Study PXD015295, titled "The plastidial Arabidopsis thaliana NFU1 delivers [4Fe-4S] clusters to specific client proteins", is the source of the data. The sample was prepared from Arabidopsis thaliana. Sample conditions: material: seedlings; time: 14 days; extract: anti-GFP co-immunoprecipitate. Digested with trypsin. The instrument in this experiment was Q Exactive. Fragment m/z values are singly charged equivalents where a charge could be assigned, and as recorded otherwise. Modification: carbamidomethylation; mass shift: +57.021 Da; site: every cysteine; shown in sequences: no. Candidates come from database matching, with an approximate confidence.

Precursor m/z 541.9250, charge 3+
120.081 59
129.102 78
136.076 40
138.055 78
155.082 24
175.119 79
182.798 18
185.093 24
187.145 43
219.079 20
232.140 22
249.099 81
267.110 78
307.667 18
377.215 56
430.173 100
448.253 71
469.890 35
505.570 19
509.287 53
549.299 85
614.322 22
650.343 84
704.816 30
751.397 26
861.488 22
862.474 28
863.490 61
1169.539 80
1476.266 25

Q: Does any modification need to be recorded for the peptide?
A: No, there is none to report.

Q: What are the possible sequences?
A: EHYPGSTTTTTATTR, probability 0.99

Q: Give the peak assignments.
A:
136.076	Y immonium
155.082	int(PG)
175.119	y1
249.099	b2-H2O
267.110	b2
377.215	y3
430.173	b3
448.253	y4
549.299	y5
650.343	y6
751.397	y7

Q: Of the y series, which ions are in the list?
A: y1, y3, y4, y5, y6 and y7.

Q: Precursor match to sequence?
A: theoretical_mz=541.9252; error=-0.3 ppm.

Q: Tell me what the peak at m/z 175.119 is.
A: m/z 175.119 is due to y1, that is, the last residue (R), charge 1+.